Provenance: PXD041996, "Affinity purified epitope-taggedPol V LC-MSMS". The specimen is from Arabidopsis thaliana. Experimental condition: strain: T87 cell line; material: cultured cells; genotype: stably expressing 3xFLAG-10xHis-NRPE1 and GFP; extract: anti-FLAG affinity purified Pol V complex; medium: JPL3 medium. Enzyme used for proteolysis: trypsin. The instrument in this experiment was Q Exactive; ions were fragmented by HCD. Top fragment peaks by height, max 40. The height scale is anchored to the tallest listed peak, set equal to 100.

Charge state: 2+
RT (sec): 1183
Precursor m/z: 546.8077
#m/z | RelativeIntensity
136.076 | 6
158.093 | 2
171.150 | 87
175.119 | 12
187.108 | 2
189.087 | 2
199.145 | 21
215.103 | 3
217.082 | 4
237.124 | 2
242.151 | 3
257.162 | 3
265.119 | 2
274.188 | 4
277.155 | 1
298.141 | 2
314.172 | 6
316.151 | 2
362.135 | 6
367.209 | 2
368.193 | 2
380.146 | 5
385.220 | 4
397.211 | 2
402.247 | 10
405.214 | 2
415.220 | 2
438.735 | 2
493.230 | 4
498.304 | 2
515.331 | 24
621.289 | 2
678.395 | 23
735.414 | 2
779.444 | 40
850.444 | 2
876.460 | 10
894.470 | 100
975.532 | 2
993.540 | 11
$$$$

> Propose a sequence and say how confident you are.
VVDTYLQVR (99%)

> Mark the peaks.
imm(Y): 136.076
y1-NH3: 158.093
a2: 171.150
y1: 175.119
int(VD-CO): 187.108
int(DT-CO): 189.087
b2: 199.145
int(VD): 215.103
int(DT): 217.082
int(TY-CO): 237.124
int(LQ): 242.151
y2-NH3: 257.162
int(TY): 265.119
y2: 274.188
int(YL): 277.155
int(VDT-H2O): 298.141
b3: 314.172
int(VDT): 316.151
int(DTY-H2O): 362.135
int(DTY): 380.146
y3-NH3: 385.220
b4-H2O: 397.211
y3: 402.247
int(YLQ): 405.214
b4: 415.220
y7-H2O 2+: 438.735
int(DTYL): 493.230
y4-NH3: 498.304
y4: 515.331
y5: 678.395
y6: 779.444
y7-H2O: 876.460
y7: 894.470
y8-H2O: 975.532
y8: 993.540

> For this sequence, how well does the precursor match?
m/z (calc) = 546.8060; error = +3.1 ppm.